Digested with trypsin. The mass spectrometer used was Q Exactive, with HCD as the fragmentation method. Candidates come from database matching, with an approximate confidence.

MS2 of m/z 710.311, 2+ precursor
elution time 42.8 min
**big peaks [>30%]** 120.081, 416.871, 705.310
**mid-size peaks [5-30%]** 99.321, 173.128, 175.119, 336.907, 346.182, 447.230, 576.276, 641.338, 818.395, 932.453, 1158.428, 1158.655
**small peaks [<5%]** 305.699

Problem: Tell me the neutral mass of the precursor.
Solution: By the relation M = (m/z − 1.00728) × 2, M is 1418.607 Da.

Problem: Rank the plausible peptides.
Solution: [-17.0265]-QNFDNIEETGNR
Confidence: high

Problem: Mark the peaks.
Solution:
705.310,y6
120.081,imm F
447.230,y4
818.395,y7
576.276,y5
932.453,y8
346.182,y3
175.119,y1

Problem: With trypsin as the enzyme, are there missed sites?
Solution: Zero.